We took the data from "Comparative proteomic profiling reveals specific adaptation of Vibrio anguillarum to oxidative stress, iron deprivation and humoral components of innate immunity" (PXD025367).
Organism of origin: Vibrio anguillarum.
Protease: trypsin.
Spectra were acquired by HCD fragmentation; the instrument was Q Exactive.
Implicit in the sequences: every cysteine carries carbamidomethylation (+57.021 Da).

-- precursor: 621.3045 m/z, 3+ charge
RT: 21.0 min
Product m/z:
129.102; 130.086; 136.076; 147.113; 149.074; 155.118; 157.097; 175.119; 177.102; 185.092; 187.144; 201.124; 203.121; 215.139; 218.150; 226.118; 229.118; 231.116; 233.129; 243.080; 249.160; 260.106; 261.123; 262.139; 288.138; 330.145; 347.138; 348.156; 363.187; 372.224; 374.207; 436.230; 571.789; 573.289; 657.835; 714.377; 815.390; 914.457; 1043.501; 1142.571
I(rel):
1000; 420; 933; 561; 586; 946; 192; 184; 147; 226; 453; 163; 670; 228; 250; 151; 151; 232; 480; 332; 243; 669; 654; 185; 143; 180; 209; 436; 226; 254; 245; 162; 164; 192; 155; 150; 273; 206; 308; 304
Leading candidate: MQSPYIVEVNQHNFR [0.99]
PTMs: none; Elemental formula: C82H124N24O24S; Theoretical neutral mass: 1860.8941 Da; Stretches of unproven order: M1-Q2, P4-I6, N10-Q11, N13-F14
Fragment ions: [(175.119, "y1"), (436.230, "y3"), (573.289, "y4"), (815.390, "y6"), (914.457, "y7"), (1043.501, "y8"), (1142.571, "y9"), (571.789, "y9++"), (260.106, "b2"), (347.138, "b3"), (243.080, "b2-NH3"), (330.145, "SPY-H2O internal"), (348.156, "SPY internal"), (374.207, "PYI internal"), (136.076, "imm Y")]